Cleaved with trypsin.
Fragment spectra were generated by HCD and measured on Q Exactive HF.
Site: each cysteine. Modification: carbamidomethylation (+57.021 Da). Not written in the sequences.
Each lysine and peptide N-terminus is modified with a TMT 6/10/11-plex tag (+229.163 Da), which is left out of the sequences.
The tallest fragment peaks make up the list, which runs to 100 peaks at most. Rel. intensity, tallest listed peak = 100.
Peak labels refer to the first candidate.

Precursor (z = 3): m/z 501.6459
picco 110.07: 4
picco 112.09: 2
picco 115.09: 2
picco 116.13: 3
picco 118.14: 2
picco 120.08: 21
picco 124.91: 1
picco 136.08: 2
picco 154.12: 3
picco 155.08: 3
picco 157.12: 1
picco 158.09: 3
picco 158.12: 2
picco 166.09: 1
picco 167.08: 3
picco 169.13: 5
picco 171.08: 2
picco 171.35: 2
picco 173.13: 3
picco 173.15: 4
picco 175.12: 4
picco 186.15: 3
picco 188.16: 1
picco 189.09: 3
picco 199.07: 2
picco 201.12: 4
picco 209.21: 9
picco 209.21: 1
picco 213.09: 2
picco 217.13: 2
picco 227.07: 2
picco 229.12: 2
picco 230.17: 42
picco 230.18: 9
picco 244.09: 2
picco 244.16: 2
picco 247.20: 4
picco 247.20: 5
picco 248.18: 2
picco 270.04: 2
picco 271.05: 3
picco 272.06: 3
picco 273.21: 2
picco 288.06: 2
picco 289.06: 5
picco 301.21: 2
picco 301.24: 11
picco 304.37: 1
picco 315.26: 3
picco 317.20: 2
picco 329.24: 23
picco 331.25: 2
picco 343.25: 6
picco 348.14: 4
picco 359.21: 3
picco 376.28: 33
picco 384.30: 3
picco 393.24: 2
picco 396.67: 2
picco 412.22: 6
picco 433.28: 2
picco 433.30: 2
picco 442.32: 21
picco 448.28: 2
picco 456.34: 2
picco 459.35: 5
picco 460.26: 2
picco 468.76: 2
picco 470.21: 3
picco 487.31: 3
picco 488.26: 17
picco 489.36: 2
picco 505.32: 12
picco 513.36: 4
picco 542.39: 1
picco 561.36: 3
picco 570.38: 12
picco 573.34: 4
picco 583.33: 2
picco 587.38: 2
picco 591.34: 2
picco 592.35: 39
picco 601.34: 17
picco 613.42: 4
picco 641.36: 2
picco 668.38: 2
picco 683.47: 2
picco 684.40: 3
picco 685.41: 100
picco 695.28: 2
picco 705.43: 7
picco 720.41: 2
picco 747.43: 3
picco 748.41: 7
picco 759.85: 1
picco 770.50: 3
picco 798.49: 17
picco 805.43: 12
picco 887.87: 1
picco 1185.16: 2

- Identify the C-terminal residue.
  K = lysine.

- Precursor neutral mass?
  Take the m/z, subtract 1.00728, multiply what remains by 3, and you get 1501.916 Da.

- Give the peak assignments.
  y1 = 376.28 | y2 = 505.32 | y3 = 592.35 | y4 = 705.43 | b1 = 329.24 | b2 = 442.32 | b3 = 570.38 | b4 = 685.41 | b5 = 798.49 | y2-H2O = 487.31 | y2-H2O^2 = 244.16 | b4-NH3 = 668.38 | a1 = 301.24 | a3 = 542.39 | a5 = 770.50 | LS-CO internal = 173.13 | LS internal = 201.12 | DL internal = 229.12 | QD internal = 244.09 | intact tag = 230.17

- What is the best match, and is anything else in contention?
  VLQDLLSEK
Estimated confidence: 99%

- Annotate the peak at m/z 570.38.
  You are looking at b3 at m/z 570.38, which corresponds to the first 3 residues (VLQ), charge 1+.

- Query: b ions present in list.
  b1, b2, b3, b4 and b5.

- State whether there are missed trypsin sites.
  There are none.